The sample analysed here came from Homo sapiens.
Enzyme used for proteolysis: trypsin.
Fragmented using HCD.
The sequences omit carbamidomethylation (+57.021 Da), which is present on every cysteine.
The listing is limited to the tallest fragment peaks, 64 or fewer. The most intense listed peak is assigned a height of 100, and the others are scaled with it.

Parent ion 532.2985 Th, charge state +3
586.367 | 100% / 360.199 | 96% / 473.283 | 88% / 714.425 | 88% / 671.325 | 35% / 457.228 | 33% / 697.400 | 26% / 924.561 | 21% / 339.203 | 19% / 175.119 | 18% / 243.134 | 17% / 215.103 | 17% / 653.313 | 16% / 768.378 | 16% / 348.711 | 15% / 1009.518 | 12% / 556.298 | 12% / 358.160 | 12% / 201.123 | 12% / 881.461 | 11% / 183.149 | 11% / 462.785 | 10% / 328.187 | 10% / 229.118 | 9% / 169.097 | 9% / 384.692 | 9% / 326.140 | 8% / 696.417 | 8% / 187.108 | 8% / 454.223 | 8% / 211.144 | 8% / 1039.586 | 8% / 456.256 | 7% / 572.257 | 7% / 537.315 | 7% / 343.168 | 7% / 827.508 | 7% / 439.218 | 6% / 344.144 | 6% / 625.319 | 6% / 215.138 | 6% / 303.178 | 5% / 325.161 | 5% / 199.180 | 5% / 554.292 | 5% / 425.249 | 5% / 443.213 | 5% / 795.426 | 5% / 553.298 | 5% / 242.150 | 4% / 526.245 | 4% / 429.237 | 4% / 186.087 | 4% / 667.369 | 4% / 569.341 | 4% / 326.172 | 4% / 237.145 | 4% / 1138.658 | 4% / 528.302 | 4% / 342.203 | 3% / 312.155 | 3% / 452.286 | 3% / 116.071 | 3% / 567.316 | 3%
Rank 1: VDIEVDPLQLLGQR
Estimated probability: 99%
PTMs: none; Monoisotopic mass: 1593.8726 Da; Precursor mass error: +0.7 ppm; Bond coverage: 12 of 13; Species: Homo sapiens
Marked peaks:
586.367 | 100% "y5" / 360.199 | 96% "y3" / 473.283 | 88% "y4" / 714.425 | 88% "y6" / 671.325 | 35% "b6" / 457.228 | 33% "b4" / 697.400 | 26% "y6-NH3" / 924.561 | 21% "y8" / 339.203 | 19% "int PLQ" / 175.119 | 18% "y1" / 243.134 | 17% "int IE" / 215.103 | 17% "b2" / 653.313 | 16% "b6-H2O" / 768.378 | 16% "b7" / 348.711 | 15% "none" / 1009.518 | 12% "b9" / 556.298 | 12% "b5" / 358.160 | 12% "int DIE" / 201.123 | 12% "int DI-CO" / 881.461 | 11% "b8" / 183.149 | 11% "int PL-CO" / 462.785 | 10% "y8++" / 328.187 | 10% "b3" / 229.118 | 9% "int DI" / 169.097 | 9% "none" / 384.692 | 9% "none" / 326.140 | 8% "none" / 696.417 | 8% "none" / 187.108 | 8% "a2" / 454.223 | 8% "none" / 211.144 | 8% "int PL" / 1039.586 | 8% "y9" / 456.256 | 7% "y4-NH3" / 572.257 | 7% "none" / 537.315 | 7% "none" / 343.168 | 7% "y3-NH3" / 827.508 | 7% "y7" / 439.218 | 6% "b4-H2O" / 344.144 | 6% "int EVD" / 625.319 | 6% "none" / 215.138 | 6% "int IE-CO" / 303.178 | 5% "y2" / 325.161 | 5% "none" / 199.180 | 5% "none" / 554.292 | 5% "none" / 425.249 | 5% "none" / 443.213 | 5% "none" / 795.426 | 5% "none" / 553.298 | 5% "none" / 242.150 | 4% "int LQ" / 526.245 | 4% "none" / 429.237 | 4% "a4" / 186.087 | 4% "int GQ" / 667.369 | 4% "none" / 569.341 | 4% "y5-NH3" / 326.172 | 4% "int DPL" / 237.145 | 4% "y4++" / 1138.658 | 4% "y10" / 528.302 | 4% "a5" / 342.203 | 3% "int IEV" / 312.155 | 3% "int VDP" / 452.286 | 3% "int PLQL" / 116.071 | 3% "none" / 567.316 | 3% "none"